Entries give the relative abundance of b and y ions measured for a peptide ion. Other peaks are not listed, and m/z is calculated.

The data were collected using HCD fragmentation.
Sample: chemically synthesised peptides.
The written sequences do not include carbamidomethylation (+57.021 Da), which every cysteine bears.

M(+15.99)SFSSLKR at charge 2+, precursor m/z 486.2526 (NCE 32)
peak_mz 175.119 i 32 assignment y1
peak_mz 235.075 i 35 assignment b2
peak_mz 252.169 i 3 assignment y4++
peak_mz 295.685 i 6 assignment y5++
peak_mz 303.214 i 11 assignment y2
peak_mz 369.219 i 17 assignment y6++
peak_mz 382.143 i 19 assignment b3
peak_mz 412.735 i 11 assignment y7++
peak_mz 416.298 i 11 assignment y3
peak_mz 469.175 i 1 assignment b4
peak_mz 503.330 i 34 assignment y4
peak_mz 590.362 i 100 assignment y5
peak_mz 737.430 i 69 assignment y6
peak_mz 824.462 i 39 assignment y7

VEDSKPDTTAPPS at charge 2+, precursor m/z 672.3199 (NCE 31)
peak_mz 203.103 i 22 assignment y2
peak_mz 229.118 i 4 assignment b2
peak_mz 300.155 i 100 assignment y3
peak_mz 344.145 i 2 assignment b3
peak_mz 371.193 i 1 assignment y4
peak_mz 431.177 i 2 assignment b4
peak_mz 487.227 i 1 assignment b9++
peak_mz 559.272 i 2 assignment b5
peak_mz 973.447 i 2 assignment b9
peak_mz 1044.484 i 14 assignment b10
peak_mz 1115.521 i 2 assignment y11

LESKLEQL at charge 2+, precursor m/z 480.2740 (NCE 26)
peak_mz 132.102 i 28 assignment y1
peak_mz 243.134 i 72 assignment b2
peak_mz 359.211 i 6 assignment y6++
peak_mz 414.727 i 10 assignment b7++
peak_mz 458.261 i 14 assignment b4
peak_mz 571.345 i 4 assignment b5
peak_mz 630.382 i 6 assignment y5
peak_mz 700.388 i 42 assignment b6
peak_mz 717.414 i 100 assignment y6
peak_mz 828.446 i 34 assignment b7
peak_mz 846.457 i 47 assignment y7

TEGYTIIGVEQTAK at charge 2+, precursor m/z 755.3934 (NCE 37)
peak_mz 147.113 i 13 assignment y1
peak_mz 218.150 i 14 assignment y2
peak_mz 231.098 i 98 assignment b2
peak_mz 288.119 i 87 assignment b3
peak_mz 319.198 i 34 assignment y3
peak_mz 447.256 i 28 assignment y4
peak_mz 451.182 i 8 assignment b4
peak_mz 552.230 i 5 assignment b5
peak_mz 576.299 i 40 assignment y5
peak_mz 640.348 i 1 assignment y12++
peak_mz 665.314 i 3 assignment b6
peak_mz 675.367 i 15 assignment y6
peak_mz 732.389 i 100 assignment y7
peak_mz 845.473 i 82 assignment y8
peak_mz 958.557 i 27 assignment y9
peak_mz 1059.604 i 27 assignment y10
peak_mz 1222.668 i 3 assignment y11
peak_mz 1279.689 i 12 assignment y12

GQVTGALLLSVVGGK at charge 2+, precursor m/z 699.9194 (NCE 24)
peak_mz 147.113 i 1 assignment y1
peak_mz 186.087 i 100 assignment b2
peak_mz 204.134 i 4 assignment y2
peak_mz 261.156 i 20 assignment y3
peak_mz 285.156 i 40 assignment b3
peak_mz 360.224 i 13 assignment y4
peak_mz 386.203 i 23 assignment b4
peak_mz 443.225 i 5 assignment b5
peak_mz 459.293 i 9 assignment y5
peak_mz 514.262 i 14 assignment b6
peak_mz 546.325 i 36 assignment y6
peak_mz 557.845 i 3 assignment y12++
peak_mz 607.379 i 11 assignment y13++
peak_mz 627.346 i 14 assignment b7
peak_mz 659.409 i 38 assignment y7
peak_mz 740.430 i 13 assignment b8
peak_mz 772.493 i 39 assignment y8
peak_mz 853.514 i 9 assignment b9
peak_mz 885.577 i 32 assignment y9
peak_mz 940.546 i 2 assignment b10
peak_mz 956.614 i 14 assignment y10
peak_mz 1013.635 i 50 assignment y11
peak_mz 1114.683 i 72 assignment y12
peak_mz 1138.683 i 2 assignment b12
peak_mz 1213.751 i 25 assignment y13

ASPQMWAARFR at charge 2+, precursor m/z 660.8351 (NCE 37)
peak_mz 159.076 i 7 assignment b2
peak_mz 175.119 i 34 assignment y1
peak_mz 256.129 i 1 assignment b3
peak_mz 310.685 i 2 assignment y5++
peak_mz 322.187 i 10 assignment y2
peak_mz 384.188 i 8 assignment b4
peak_mz 403.725 i 6 assignment y6++
peak_mz 469.245 i 8 assignment y7++
peak_mz 478.288 i 3 assignment y3
peak_mz 515.228 i 7 assignment b5
peak_mz 533.274 i 9 assignment y8++
peak_mz 549.326 i 6 assignment y4
peak_mz 573.779 i 12 assignment b10++
peak_mz 581.801 i 100 assignment y9++
peak_mz 620.363 i 16 assignment y5
peak_mz 625.317 i 24 assignment y10++
peak_mz 806.442 i 15 assignment y6
peak_mz 937.482 i 15 assignment y7
peak_mz 999.483 i 4 assignment b9
peak_mz 1065.541 i 5 assignment y8
peak_mz 1146.551 i 6 assignment b10
peak_mz 1162.594 i 5 assignment y9

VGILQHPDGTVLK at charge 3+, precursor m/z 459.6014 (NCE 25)
peak_mz 147.113 i 5 assignment y1
peak_mz 157.097 i 8 assignment b2
peak_mz 260.197 i 3 assignment y2
peak_mz 270.181 i 4 assignment b3
peak_mz 365.211 i 4 assignment y7++
peak_mz 433.740 i 9 assignment y8++
peak_mz 497.769 i 7 assignment y9++
peak_mz 517.334 i 3 assignment y5
peak_mz 554.311 i 33 assignment y10++
peak_mz 610.854 i 24 assignment y11++
peak_mz 632.361 i 2 assignment y6
peak_mz 639.364 i 100 assignment y12++
peak_mz 648.383 i 1 assignment b6
peak_mz 729.414 i 19 assignment y7
peak_mz 866.473 i 8 assignment y8
peak_mz 994.532 i 1 assignment y9
peak_mz 1018.532 i 2 assignment b10

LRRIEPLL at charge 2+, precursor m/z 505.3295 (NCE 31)
peak_mz 334.714 i 57 assignment b5++
peak_mz 342.239 i 14 assignment y3
peak_mz 439.782 i 14 assignment b7++
peak_mz 448.787 i 100 assignment y7++